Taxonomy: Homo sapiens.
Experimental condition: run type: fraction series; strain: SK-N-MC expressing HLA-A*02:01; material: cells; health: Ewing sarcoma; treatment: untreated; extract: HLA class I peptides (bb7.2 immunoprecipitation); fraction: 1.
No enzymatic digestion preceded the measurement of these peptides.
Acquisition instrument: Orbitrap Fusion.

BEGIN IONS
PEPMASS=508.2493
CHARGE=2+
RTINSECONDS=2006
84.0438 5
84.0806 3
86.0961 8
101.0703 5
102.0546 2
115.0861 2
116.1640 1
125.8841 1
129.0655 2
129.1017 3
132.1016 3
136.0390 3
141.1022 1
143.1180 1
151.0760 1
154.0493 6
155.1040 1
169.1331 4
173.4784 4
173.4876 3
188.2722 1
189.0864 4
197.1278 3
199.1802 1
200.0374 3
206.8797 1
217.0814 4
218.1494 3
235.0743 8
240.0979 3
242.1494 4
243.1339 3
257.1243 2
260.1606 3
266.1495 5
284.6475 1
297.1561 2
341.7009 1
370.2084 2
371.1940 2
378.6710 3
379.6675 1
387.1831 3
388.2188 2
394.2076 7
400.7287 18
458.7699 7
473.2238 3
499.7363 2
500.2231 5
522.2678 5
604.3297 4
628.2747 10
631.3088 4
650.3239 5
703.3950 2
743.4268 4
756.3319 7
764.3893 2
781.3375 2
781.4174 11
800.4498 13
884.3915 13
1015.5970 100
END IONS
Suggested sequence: SM[+15.9949]PPAQQQI - 0.99
Mods: oxidation on M2
Elemental formula: C42H70N12O15S
Error: +3.6 ppm
Share of listed intensity explained: 32%
Species: Homo sapiens
Order taken from the database: S1-M2, P3-Q6
Ions assigned:
imm. Q-NH3: 84.0438
imm. L/I: 86.0961
imm. Q: 101.0703
y1: 132.1016
b2: 235.0743
y2-H2O: 242.1494
y2-NH3: 243.1339
y2: 260.1606
internal-PPA: 266.1495
internal-PAQ: 297.1561
y3-H2O: 370.2084
y3-NH3: 371.1940
y3: 388.2188
internal-PPAQ: 394.2076
p-NH3++: 499.7363
internal-PPAQQ: 522.2678
b6: 628.2747
internal-PPAQQQ: 650.3239
b7: 756.3319
y7-NH3: 764.3893
y7: 781.4174
b8: 884.3915